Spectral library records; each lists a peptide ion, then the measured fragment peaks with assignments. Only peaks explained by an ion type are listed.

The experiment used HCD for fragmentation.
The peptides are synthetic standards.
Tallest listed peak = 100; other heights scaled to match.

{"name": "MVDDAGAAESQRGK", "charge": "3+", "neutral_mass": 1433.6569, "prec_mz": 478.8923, "mz": [129.066,129.102,187.071,200.103,203.066,203.121,215.102,231.061,231.116,244.093,302.098,315.130,330.129,359.120,388.206,423.725,452.236,487.754,488.291,558.302,575.326,602.780,686.358,687.343,704.368,758.380,775.404,846.440,886.440,903.464,974.502], "i": [7,11,6,11,11,100,5,32,9,12,14,6,11,19,11,8,15,14,7,7,45,7,8,6,44,8,66,21,5,43,11], "assignment": ["internal AG","y1-H2O","internal DA","internal AGA","internal DD-CO","a2","internal VD","internal DD","b2","internal DAG","internal DDA","internal DAGA","internal VDD","internal DDAG","y7^2","y8^2","y9^2","y10^2","y4","y5-NH3","y5","y12^2","y6-H2O","y6-NH3","y6","y7-NH3","y7","y8","y9-NH3","y9","y10"]}
Estimated probability: 0.99

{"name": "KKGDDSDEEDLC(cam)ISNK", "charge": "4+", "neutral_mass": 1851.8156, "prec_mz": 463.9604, "mz": [102.055,129.102,130.087,131.081,133.043,147.113,201.124,227.066,244.128,245.076,246.127,261.156,274.122,331.160,348.188,373.668,429.246,438.189,461.271,502.711,544.270,560.223,621.303,746.332,875.371,1119.436], "i": [8,100,13,9,25,23,10,7,9,12,24,20,9,7,52,10,18,9,32,8,7,20,28,19,14,9], "assignment": ["Imm-E","b2^2","y1-NH3","y2^2","Imm-C(cam)","y1","internal IS","internal DE-H2O","y2-NH3","internal DE","internal LC(cam)-CO","y2","internal LC(cam)","y3-NH3","y3","b7^2","b4","b8^2","y4","b9^2","b5","b10^2","y5","b7","b8","b10"]}
Estimated probability: 0.99

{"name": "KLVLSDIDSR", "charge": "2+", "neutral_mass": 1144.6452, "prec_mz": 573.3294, "mz": [175.119,185.165,213.159,214.192,224.176,225.159,242.186,245.124,262.151,313.259,323.244,324.225,341.255,360.150,377.177,426.344,454.338,490.262,541.375,564.326,564.820,605.289,656.397,692.321,787.393,805.405,884.509,886.466,887.452,904.473,1017.557], "i": [4,5,5,4,8,7,13,2,67,5,11,5,17,2,3,5,9,17,2,5,8,11,4,51,2,70,15,3,2,100,46], "assignment": ["y1","internal LV-CO","internal LV","a2","b2-H2O","b2-NH3","b2","y2-NH3","y2","a3","b3-H2O","b3-NH3","b3","y3-NH3","y3","a4","b4","y4","b5","precursor-H2O^2","precursor-NH3^2","y5","b6","y6","y7-H2O","y7","b8","y8-H2O","y8-NH3","y8","y9"]}
Estimated probability: 0.99

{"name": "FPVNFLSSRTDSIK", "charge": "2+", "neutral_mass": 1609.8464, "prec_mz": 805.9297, "mz": [120.081,129.102,147.113,245.128,347.230,634.333,683.869,723.876,732.396,788.402,893.467,1006.553,1153.619,1264.631,1267.658,1366.726,1464.749], "i": [24,28,37,27,32,20,18,18,100,28,38,35,21,29,36,22,31], "assignment": ["Imm-F","y1-H2O","y1","b2","y3","y11^2","y12^2","b13-H2O^2","y13^2","b7-NH3","y8","y9","y10","b11","y11","y12","b13"]}
Estimated probability: 0.99

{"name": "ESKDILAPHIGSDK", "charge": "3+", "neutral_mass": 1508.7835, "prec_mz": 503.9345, "mz": [110.071,129.102,130.086,147.113,235.119,328.671,377.198,406.193,412.716,431.909,442.192,460.921,469.257,487.259,496.263,497.931,519.277,525.801,555.277,573.287,583.313,607.281,647.362,656.336,668.363,673.340,682.346,686.375,739.398,753.388,757.406,824.422], "i": [2,9,3,4,2,3,19,6,4,3,4,6,3,5,3,100,9,2,6,2,4,2,3,5,4,4,4,2,4,11,2,3], "assignment": ["Imm-H","y1-H2O","y1-NH3","y1","internal PH","y6^2","y7^2","y4","y8^2","y12^3","b4-H2O","y13^3","y9^2","b9-H2O^2","b9^2","precursor-H2O^3","y5","y10^2","b5-H2O","b5","y11^2","internal PHIGSD","y12^2","y6","b6-H2O","b13-H2O^2","b13^2","b6","b7-H2O","y7","b7","y8"]}
Estimated probability: 0.99